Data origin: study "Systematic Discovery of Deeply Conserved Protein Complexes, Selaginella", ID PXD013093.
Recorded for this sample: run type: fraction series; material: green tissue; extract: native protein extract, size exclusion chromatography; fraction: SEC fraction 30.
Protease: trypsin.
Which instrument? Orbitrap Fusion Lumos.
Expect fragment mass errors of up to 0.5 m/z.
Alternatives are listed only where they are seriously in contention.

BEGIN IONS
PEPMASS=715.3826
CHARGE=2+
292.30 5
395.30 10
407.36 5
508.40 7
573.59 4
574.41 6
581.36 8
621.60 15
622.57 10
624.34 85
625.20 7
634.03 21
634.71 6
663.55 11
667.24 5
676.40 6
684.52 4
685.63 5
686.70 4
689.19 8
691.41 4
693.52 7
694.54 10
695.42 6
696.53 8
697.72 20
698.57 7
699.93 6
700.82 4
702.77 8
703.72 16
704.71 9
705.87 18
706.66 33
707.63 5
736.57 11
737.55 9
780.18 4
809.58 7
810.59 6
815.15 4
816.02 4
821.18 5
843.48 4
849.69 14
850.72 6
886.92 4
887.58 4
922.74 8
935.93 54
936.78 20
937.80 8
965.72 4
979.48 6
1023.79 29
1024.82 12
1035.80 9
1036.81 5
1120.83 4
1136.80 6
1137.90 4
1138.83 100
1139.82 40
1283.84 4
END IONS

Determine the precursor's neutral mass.
Mass (neutral) 1428.751 Da, computed as (m/z − 1.00728) × 2.

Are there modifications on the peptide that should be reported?
No modifications to list.

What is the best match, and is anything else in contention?
* YKDSSLDIITFK (firm)

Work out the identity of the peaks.
292.30: b2
395.30: y3
407.36: b3
508.40: y4
581.36: b5
621.60: y5
694.54: b6
695.42: b6 isotope
706.66: precursor-18(2+)
736.57: y6
809.58: b7
849.69: y7
850.72: y7 isotope
922.74: b8
936.78: y8
937.80: y8 isotope
1023.79: y9
1024.82: y9 isotope
1035.80: b9
1036.81: b9 isotope
1120.83: y10-18
1136.80: b10
1137.90: b10 isotope
1138.83: y10
1139.82: y10 isotope
1283.84: b11

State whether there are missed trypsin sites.
1: after K2.

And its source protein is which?
UTP--glucose-1-phosphate uridylyltransferase (SELMODRAFT_174313, D8RTW0), residues 154 to 165; it is shared, with other genes numbering 1.